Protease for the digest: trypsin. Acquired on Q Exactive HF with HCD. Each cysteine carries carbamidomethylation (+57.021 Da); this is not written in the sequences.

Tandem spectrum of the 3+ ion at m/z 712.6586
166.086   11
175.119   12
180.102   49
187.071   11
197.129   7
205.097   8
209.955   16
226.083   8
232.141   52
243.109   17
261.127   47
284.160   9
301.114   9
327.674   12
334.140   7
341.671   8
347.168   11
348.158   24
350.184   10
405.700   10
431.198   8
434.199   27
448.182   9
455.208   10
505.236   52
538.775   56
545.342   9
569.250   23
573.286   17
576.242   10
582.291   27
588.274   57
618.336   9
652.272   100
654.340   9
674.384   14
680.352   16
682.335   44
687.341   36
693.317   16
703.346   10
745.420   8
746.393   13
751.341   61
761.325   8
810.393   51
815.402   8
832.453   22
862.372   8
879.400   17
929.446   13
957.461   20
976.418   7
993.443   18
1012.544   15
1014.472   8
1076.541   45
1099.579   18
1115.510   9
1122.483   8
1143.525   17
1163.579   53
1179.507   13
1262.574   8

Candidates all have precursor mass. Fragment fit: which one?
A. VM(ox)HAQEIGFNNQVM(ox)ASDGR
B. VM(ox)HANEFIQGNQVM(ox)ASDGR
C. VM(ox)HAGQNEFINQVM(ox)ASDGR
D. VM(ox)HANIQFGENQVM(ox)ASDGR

D
Ion types: b and y; matched: 12 for A, 13 for B, 12 for C and 20 for D.

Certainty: 99%
Interpreted peaks:
652.272 y(6)
751.341 y(7)
588.274 y(6)-64
505.236 y(5)
232.141 y(2)
810.393 b(7)
682.335 b(6)
687.341 y(7)-64
434.199 y(4)
569.250 b(5)
957.461 b(8)
993.443 y(9)
879.400 y(8)
1143.525 b(10)
243.109 int NQ
693.317 b(12)(2+)
1179.507 y(11)
746.393 b(7)-64
929.446 y(9)-64
175.119 y(1)
187.071 int GE
347.168 y(3)
405.700 b(7)(2+)
455.208 b(4)
618.336 b(6)-64
448.182 int FGEN
301.114 int GEN
654.340 a(6)
1115.510 y(11)-64
862.372 y(8)-17
205.097 int FG
341.671 b(6)(2+)
1122.483 y(10)
431.198 y(8)-18(2+)
815.402 y(8)-64
1262.574 y(12)-64
976.418 y(9)-17
334.140 int FGE
Probable second peptide in the scan: LM(ox)SPM(ox)SAEATVVR/2 at m/z 712.35, with b(2) 261.127, b(3) 348.158, y(5) 545.342, y(6) 674.384, y(7) 745.420, y(8) 832.453, y(10) 1076.541, y(11) 1163.579